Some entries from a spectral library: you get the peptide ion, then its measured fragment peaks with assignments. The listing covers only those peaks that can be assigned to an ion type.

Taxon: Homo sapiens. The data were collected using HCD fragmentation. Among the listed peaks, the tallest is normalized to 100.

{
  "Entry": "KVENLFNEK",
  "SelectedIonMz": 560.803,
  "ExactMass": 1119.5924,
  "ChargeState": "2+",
  "peak_mz": [84.045,84.081,86.097,87.056,101.108,102.056,120.081,129.102,130.086,147.113,211.145,258.145,276.155,373.172,390.200,537.266,552.290,567.318,584.337,650.350,731.407,764.392,875.416,893.438,992.504],
  "height": [8,86,45,9,11,17,37,100,12,20,5,10,4,3,11,11,17,3,4,3,3,10,4,32,20],
  "annotation": ["imm E-H2O","imm K-NH3","imm L/I","imm N","a1+","imm E","imm F","y1-H2O+","y1-NH3+","y1+","b2-NH3+","y2-H2O+","y2+","y3-NH3+","y3+","y4+","precursor-NH3++","b5-NH3+","b5+","y5+","b6+","y6+","y7-H2O+","y7+","y8+"]
}
ID confidence: 0.99

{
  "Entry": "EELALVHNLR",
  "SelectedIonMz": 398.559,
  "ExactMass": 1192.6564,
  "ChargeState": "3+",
  "peak_mz": [84.045,86.097,102.055,110.072,157.133,175.119,185.128,185.164,213.159,215.139,231.097,237.135,241.081,243.135,252.110,259.092,270.156,288.203,298.212,319.690,350.221,354.166,376.232,402.245,411.750,468.292,522.280,523.808,524.309,539.305,638.372,751.455,822.490],
  "height": [33,100,12,11,27,9,29,10,3,4,9,4,12,2,2,4,45,3,5,26,1,7,21,22,42,8,3,2,2,54,34,11,6],
  "annotation": ["imm E-H2O","imm L/I","a1+","imm H","internal LA-CO","y1+","internal LA","internal LV-CO","internal LV","internal EL-CO","a2+","internal VH","b2-H2O+","internal EL","internal HN","b2+","y4++","y2+","internal LAL","y5++","internal LVH","b3-H2O+","y6++","y3+","y7++","y8++","y4-NH3+","y9-H2O++","y9-H2O++ 13C","y4+","y5+","y6+","y7+"]
}
ID confidence: 0.99